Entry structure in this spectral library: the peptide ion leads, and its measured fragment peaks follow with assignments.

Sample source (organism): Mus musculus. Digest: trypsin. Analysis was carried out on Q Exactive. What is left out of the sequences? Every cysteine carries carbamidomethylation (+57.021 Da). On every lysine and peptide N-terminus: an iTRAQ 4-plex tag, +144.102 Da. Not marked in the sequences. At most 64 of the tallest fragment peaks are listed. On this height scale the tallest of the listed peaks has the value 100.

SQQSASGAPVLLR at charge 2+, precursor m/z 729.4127
110.07	19	?
145.11	27	whole tag
145.11	7	?
155.08	8	?
158.09	9	y1-NH3+
169.13	14	PV-CO internal
175.12	79	y1+
178.21	6	?
197.13	13	PV internal
204.15	18	a1+
216.10	6	QS internal
232.14	34	b1+
271.18	10	y2-NH3+
291.21	29	?
310.21	22	PVL internal
332.21	9	a2+
342.18	7	?
360.20	19	b2+
377.23	14	?
384.26	11	y3-NH3+
386.69	8	?
388.27	6	?
401.29	6	y3+
421.18	5	?
460.26	10	a3+
476.30	11	?
487.33	7	?
488.26	29	b3+
507.22	6	?
517.31	7	?
557.28	13	b4-H2O+
575.29	14	b4+
580.38	17	y5-NH3+
597.41	20	y5+
628.32	8	b5-H2O+
635.28	7	?
646.33	11	b5+
668.45	6	y6+
715.35	5	b6-H2O+
720.41	8	precursor-H2O++
720.91	13	precursor-NH3++
725.47	19	y7+
749.32	11	?
772.38	9	b7-H2O+
790.38	14	b7+
812.50	39	y8+
833.44	8	?
844.40	5	b8-NH3+
861.42	27	b8+
883.53	39	y9+
936.40	7	?
952.56	5	y10-H2O+
970.57	63	y10+
1057.53	5	b10+
1080.62	7	y11-H2O+
1081.60	14	y11-NH3+
1098.63	29	y11+
1209.66	12	y12-NH3+
1226.69	29	y12+
1278.69	6	?
1295.71	8	?
1296.70	15	?
1313.72	100	?
1314.56	5	?
Certainty: 99%

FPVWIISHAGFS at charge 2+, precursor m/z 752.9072
110.07	100	immonium H
120.08	32	immonium F
136.08	8	?
145.11	64	whole tag
145.11	17	?
159.09	30	immonium W
164.92	7	?
169.13	25	PV-CO internal
175.12	8	?
178.21	8	?
181.11	10	HA-CO internal
197.10	17	SH-CO internal
197.13	29	PV internal
207.09	6	SH-H2O internal
209.10	30	HA internal
225.10	39	SH internal
248.11	10	?
253.12	7	y2+
264.18	31	a1+
266.12	7	HAG internal
272.17	12	WI-CO internal
278.12	7	SHA-H2O internal
291.21	13	?
292.18	54	b1+
296.14	20	SHA internal
300.17	14	WI internal
320.17	9	ISH-H2O internal
337.69	7	?
338.18	12	ISH internal
353.16	11	SHAG internal
383.21	74	PVW internal
398.05	9	?
398.12	16	?
409.22	7	ISHA internal
460.30	6	a3+
466.24	7	?
468.30	13	?
472.23	6	?
488.30	54	b3+
496.29	37	PVWI internal
500.23	13	y5-H2O+
509.19	9	?
518.23	26	y5+
530.27	7	?
585.31	9	?
605.27	20	y6+
609.37	7	PVWII internal
622.17	7	?
630.39	9	?
640.18	14	?
646.39	24	a4+
674.38	66	b4+
718.35	7	y7+
787.46	52	b5+
805.47	6	?
815.46	8	?
833.47	8	?
900.55	9	b6+
901.55	12	?
904.51	10	?
961.53	9	?
969.57	19	b7-H2O+
987.58	13	b7+
1017.52	7	y9+
Certainty: 99%

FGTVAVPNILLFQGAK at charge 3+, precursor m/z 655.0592
102.06	6	?
120.08	14	immonium F
145.11	11	whole tag
159.09	23	?
165.10	4	?
175.12	7	?
184.11	5	PN-CO internal
199.18	4	IL-CO internal
212.10	49	PN internal
227.18	4	IL internal
242.15	4	?
243.13	4	?
258.19	5	?
276.13	4	FQ internal
280.17	8	?
291.21	37	y1+
297.19	9	?
325.19	21	PNI internal
357.24	4	?
362.25	15	y2+
390.28	7	?
419.27	55	y3+
432.23	8	b3-H2O+
438.27	4	PNIL internal
450.25	11	b3+
463.21	4	?
487.30	7	?
501.32	8	?
505.29	5	?
521.32	5	a4+
522.30	8	?
529.32	7	y4-H2O+
530.30	25	y4-NH3+
547.33	13	y4+
549.32	24	b4+
560.22	4	?
577.25	19	?
592.36	4	a5+
600.38	23	?
616.34	32	?
620.35	88	b5+
646.84	6	?
659.36	5	?
690.34	16	?
691.42	7	a6+
694.40	40	y5+
708.37	4	?
713.47	8	?
715.41	25	?
719.42	100	b6+
807.48	23	y6+
828.50	8	?
841.53	12	?
876.41	10	?
920.57	9	y7+
930.52	32	b8+
957.54	5	?
1005.46	5	?
1043.60	9	b9+
1052.52	8	?
1086.58	4	?
1134.50	4	?
1148.58	5	?
1165.60	8	?
Certainty: 99%

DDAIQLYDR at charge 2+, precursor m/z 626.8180
101.07	4	immonium Q
110.07	6	?
112.09	6	immonium R-NH3
120.08	4	?
136.08	20	immonium Y
145.11	11	whole tag
157.11	2	y1-H2O+
158.06	3	?
158.09	14	y1-NH3+
163.12	3	?
175.12	100	y1+
188.15	16	?
197.13	3	?
214.15	4	IQ-CO internal
242.15	11	IQ internal
249.16	3	?
258.19	7	?
260.14	23	b1+
271.18	7	?
273.12	13	y2-NH3+
274.15	5	?
279.10	5	YD internal
288.20	3	?
290.15	6	y2+
291.21	15	?
300.15	3	DAI internal
302.10	12	?
303.18	7	?
313.19	7	AIQ internal
340.15	3	?
371.28	11	?
373.22	6	?
375.16	59	b2+
401.29	18	?
415.18	7	?
418.21	6	a3+
436.18	12	y3-NH3+
446.20	70	b3+
453.21	10	y3+
456.37	3	?
484.36	11	?
531.29	10	a4+
543.24	3	?
549.27	5	y4-NH3+
555.40	12	?
559.28	34	b4+
562.33	9	?
566.29	17	y4+
576.31	5	?
617.81	3	precursor-H2O++
659.35	3	a5+
676.34	6	y5-H2O+
677.33	11	y5-NH3+
687.34	31	b5+
694.35	23	y5+
749.32	3	?
800.43	7	b6+
807.44	20	y6+
878.47	46	y7+
976.48	3	y8-NH3+
993.50	32	y8+
1091.50	4	?
1107.54	4	?
1108.53	65	?
Certainty: 99%

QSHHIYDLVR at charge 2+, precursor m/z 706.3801
110.07	36	immonium H
145.11	72	whole tag
149.62	8	?
149.64	12	?
149.65	6	?
158.09	10	y1-NH3+
161.10	11	?
162.13	7	?
175.12	84	y1+
185.16	6	?
223.15	16	HI-CO internal
225.10	9	SH internal
230.20	6	?
245.17	13	a1+
251.15	21	HI internal
257.16	12	y2-NH3+
258.19	14	?
273.17	43	b1+
274.19	9	y2+
275.12	11	HH internal
279.10	6	YD internal
291.21	40	?
317.66	24	?
333.19	6	y5++
336.21	16	?
344.15	9	SHH-H2O internal
353.16	6	?
360.20	19	b2+
362.16	20	SHH internal
374.20	7	b5++
375.15	6	?
387.27	100	y3+
392.18	17	IYD internal
396.20	8	?
404.30	11	?
445.19	7	?
446.23	6	?
449.29	25	?
469.26	22	a3+
473.19	10	?
475.24	6	SHHI internal
479.25	8	b3-H2O+
485.27	7	y4-NH3+
490.22	9	?
497.26	39	b3+
502.30	12	y4+
513.25	25	b7++
529.24	17	HIYD internal
606.32	28	a4+
634.32	38	b4+
642.33	8	?
665.36	30	y5+
697.87	6	precursor-NH3++
741.39	8	?
747.40	8	b5+
753.33	9	?
778.45	48	y6+
915.51	69	y7+
1025.49	21	b7+
1052.56	20	y8+
1139.59	35	y9+
1249.64	11	?
1250.63	16	?
1267.65	45	?
Certainty: 99%

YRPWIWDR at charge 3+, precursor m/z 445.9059
110.07	5	?
112.09	4	immonium R-NH3
120.08	8	?
129.10	4	?
130.07	11	?
136.08	9	immonium Y
145.11	18	whole tag
145.11	4	?
149.04	9	?
158.09	6	y1-NH3+
159.09	26	immonium W
163.12	4	?
170.06	3	?
175.12	41	y1+
225.04	3	?
228.18	7	?
246.19	3	?
256.14	4	?
258.19	3	?
260.14	4	?
273.12	4	y2-NH3+
284.14	7	?
285.09	3	?
289.21	10	?
290.15	5	y2+
291.21	100	?
301.18	3	?
303.14	9	?
315.21	5	?
320.17	3	?
324.99	4	?
341.02	21	?
348.24	70	?
351.70	14	?
358.22	8	?
359.03	19	?
360.21	13	?
374.21	6	b4++
404.21	3	?
404.30	3	?
416.75	9	?
422.26	4	?
427.28	9	?
430.75	3	b5++
442.17	4	?
459.20	3	y3-NH3+
464.27	2	b2+
476.23	25	y3+
517.29	3	?
581.30	3	b7++
589.31	13	y4+
596.31	9	?
600.35	3	?
690.41	3	?
702.39	4	?
719.41	5	a4+
730.38	5	b4-NH3+
747.41	6	b4+
748.44	5	?
775.39	5	y5+
832.50	6	a5+
860.49	3	b5+
872.44	9	y6+
1017.49	3	?
Certainty: 99%